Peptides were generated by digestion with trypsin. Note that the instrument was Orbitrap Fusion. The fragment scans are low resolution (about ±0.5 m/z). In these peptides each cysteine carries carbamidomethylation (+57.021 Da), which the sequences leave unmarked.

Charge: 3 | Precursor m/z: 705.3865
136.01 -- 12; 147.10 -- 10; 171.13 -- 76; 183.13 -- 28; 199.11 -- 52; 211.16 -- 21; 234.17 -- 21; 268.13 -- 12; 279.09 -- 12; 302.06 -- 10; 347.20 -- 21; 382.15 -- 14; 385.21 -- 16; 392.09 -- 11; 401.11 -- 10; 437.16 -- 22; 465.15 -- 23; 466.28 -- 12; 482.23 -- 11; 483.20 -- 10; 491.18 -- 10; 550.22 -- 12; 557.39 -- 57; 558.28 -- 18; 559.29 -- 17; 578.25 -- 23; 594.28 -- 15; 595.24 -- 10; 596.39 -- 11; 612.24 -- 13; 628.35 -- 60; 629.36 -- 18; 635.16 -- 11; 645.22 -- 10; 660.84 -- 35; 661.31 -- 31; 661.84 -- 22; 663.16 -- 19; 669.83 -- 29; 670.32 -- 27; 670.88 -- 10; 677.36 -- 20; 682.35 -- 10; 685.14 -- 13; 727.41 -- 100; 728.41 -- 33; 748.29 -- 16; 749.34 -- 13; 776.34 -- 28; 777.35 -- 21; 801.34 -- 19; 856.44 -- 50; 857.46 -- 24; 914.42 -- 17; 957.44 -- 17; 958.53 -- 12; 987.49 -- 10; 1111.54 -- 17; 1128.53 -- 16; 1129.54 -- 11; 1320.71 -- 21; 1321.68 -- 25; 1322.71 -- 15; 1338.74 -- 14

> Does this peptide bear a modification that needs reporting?
No.

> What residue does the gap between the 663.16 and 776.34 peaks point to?
The residue mass of leucine or isoleucine (L/I) is 113.08, which matches the gap of 113.18.

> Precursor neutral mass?
Neutral mass = 3 × (m/z − 1.00728) = 2113.138 Da.

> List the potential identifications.
1. VVGEDYLPLGNTEVAPIISK [99%]

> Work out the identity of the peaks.
727.41 y7+
171.13 a2+
628.35 y6+
557.39 y5+
199.11 b2+
856.44 y8+
660.84 y13-H2O++
728.41 y7+ 13C
669.83 y13++
776.34 b7+
1321.68 y13-NH3+
857.46 y8+ 13C
1320.71 y13-H2O+
347.20 y3+
234.17 y2+
663.16 b6+
558.28 y5+ 13C
629.36 y6+ 13C
1111.54 y11-NH3+
957.44 y9+
385.21 b4+
1128.53 y11+
1322.71 y13-NH3+ 13C
1338.74 y13+
136.01 Imm-Y
1129.54 y11+ 13C
482.23 b5-H2O+
645.22 b6-H2O+
147.10 y1+

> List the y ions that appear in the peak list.
y1, y2, y3, y5, y6, y7, y8, y9, y11 and y13.

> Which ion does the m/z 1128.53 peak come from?
The m/z 1128.53 peak is y11+, meaning the last 11 residues (GNTEVAPIISK), charge 1+.

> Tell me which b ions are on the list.
b2, b4, b6 and b7.

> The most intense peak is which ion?
At m/z 727.41 the ion is y7+, which denotes the last 7 residues (VAPIISK), charge 1+.